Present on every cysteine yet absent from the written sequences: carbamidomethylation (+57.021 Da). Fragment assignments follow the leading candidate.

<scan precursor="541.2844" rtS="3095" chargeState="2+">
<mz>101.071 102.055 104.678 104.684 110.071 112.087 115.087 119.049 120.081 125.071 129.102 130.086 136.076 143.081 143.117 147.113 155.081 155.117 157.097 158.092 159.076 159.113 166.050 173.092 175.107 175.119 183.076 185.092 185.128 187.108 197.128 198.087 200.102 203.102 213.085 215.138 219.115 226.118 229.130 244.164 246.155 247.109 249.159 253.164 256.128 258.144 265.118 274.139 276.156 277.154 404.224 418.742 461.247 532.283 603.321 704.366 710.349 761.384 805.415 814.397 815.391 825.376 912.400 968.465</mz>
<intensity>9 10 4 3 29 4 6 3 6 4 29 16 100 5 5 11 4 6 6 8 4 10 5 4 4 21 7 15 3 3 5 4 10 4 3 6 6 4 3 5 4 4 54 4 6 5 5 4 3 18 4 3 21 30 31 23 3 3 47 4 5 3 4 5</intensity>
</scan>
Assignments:
y1 175.119
y2 246.155
y4 404.224
y5 461.247
y6 532.283
y7 603.321
y8 704.366
y9 805.415
y10 968.465
b2 277.154
y1-NH3 158.092
y2-NH3 229.130
a2 249.159
int. AA-CO 115.087
int. AA 143.081
int. TA-H2O 155.081
int. SA 159.076
int. TA 173.092
int. TT-CO 175.107
int. TT-H2O 185.092
int. AAG 200.102
int. TT 203.102
int. YT-H2O 247.109
int. TTA-H2O 256.128
int. YT 265.118
int. TTA 274.139
immonium R-NH3 112.087
immonium Y 136.076
Best candidate: LYTTAAGSAAR - 0.99
Modified residues: none | Formula: C46H76N14O16 | Calculated mass: 1080.5564 Da | Share of listed intensity explained: 65% | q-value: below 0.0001 | Protein match: Isoleucine--tRNA ligase (ileS, Q7WKD5) | Position in protein: 756-766 | Species: Bordetella bronchiseptica | Neutral mass: 1080.554 Da | Residues the ladder does not order: S8-A9

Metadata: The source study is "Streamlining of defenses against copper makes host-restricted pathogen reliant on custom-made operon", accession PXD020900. Taxonomy: Bordetella bronchiseptica. Recorded for this sample: material: cells; medium: Stainer-Scholte medium. The protease used was trypsin. Spectra were acquired on Q Exactive.